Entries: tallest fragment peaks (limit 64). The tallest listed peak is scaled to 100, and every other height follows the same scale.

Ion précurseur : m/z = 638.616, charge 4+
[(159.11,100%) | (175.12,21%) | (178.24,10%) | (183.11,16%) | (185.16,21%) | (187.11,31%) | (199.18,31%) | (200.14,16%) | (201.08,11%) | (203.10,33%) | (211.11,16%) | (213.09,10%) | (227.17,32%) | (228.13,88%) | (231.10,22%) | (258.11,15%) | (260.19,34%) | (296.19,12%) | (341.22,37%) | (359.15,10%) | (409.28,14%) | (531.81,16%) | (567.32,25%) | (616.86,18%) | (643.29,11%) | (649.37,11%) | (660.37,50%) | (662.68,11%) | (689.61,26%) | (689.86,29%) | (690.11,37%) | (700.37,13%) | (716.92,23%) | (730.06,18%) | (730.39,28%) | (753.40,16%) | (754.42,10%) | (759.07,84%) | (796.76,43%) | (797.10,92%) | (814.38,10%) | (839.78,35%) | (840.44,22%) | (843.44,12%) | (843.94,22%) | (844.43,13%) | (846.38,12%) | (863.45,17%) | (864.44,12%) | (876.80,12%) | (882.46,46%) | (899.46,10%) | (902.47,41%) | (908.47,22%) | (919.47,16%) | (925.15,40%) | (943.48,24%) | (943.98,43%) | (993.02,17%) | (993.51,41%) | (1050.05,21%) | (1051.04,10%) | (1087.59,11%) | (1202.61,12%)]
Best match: LNIIIVAEGAIDKNGKPITSEDIK (confidence 0.90)
Modified residues: none; Molecular formula: C113H195N29O37; Intensity explained: 22%; Cleavages seen: 8 of 23; Species: Mus musculus; Precursor neutral mass: 2550.435 Da; Order not fixed by the main ion series: L1-N2, A7-E8, G9-N14, G15-K16, P17-D22, I23-K24
Interpreted peaks:
[(159.11,100%) [?] | (175.12,21%) [?] | (178.24,10%) [?] | (183.11,16%) [?] | (185.16,21%) [?] | (187.11,31%) [?] | (199.18,31%) [?] | (200.14,16%) [a2] | (201.08,11%) [?] | (203.10,33%) [?] | (211.11,16%) [b2-NH3] | (213.09,10%) [?] | (227.17,32%) [?] | (228.13,88%) [b2] | (231.10,22%) [?] | (258.11,15%) [?] | (260.19,34%) [y2] | (296.19,12%) [?] | (341.22,37%) [b3] | (359.15,10%) [?] | (409.28,14%) [?] | (531.81,16%) [?] | (567.32,25%) [?] | (616.86,18%) [?] | (643.29,11%) [?] | (649.37,11%) [?] | (660.37,50%) [?] | (662.68,11%) [?] | (689.61,26%) [?] | (689.86,29%) [?] | (690.11,37%) [?] | (700.37,13%) [?] | (716.92,23%) [?] | (730.06,18%) [?] | (730.39,28%) [?] | (753.40,16%) [?] | (754.42,10%) [?] | (759.07,84%) [?] | (796.76,43%) [?] | (797.10,92%) [?] | (814.38,10%) [?] | (839.78,35%) [?] | (840.44,22%) [?] | (843.44,12%) [y16++] | (843.94,22%) [y16++ M+1] | (844.43,13%) [?] | (846.38,12%) [?] | (863.45,17%) [?] | (864.44,12%) [?] | (876.80,12%) [?] | (882.46,46%) [?] | (899.46,10%) [y17-NH3++] | (902.47,41%) [y8] | (908.47,22%) [?] | (919.47,16%) [?] | (925.15,40%) [?] | (943.48,24%) [y18++] | (943.98,43%) [y18++ M+1] | (993.02,17%) [y19++] | (993.51,41%) [?] | (1050.05,21%) [?] | (1051.04,10%) [?] | (1087.59,11%) [y10] | (1202.61,12%) [?]]

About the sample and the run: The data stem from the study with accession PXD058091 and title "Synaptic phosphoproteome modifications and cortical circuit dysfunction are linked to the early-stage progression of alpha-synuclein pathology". Species: Mus musculus. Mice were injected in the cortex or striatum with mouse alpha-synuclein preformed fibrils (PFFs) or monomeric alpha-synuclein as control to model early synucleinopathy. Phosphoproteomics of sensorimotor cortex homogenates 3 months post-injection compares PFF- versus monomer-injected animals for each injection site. The sample: strain: C57; material: sensorimotor cortex homogenate; treatment: alpha-synuclein preformed fibrils; time: 3 months post-injection; extract: phosphopeptide enrichment (PolyMAC). The protease here was trypsin. Mass spectrometer Orbitrap Fusion Lumos, fragmentation HCD.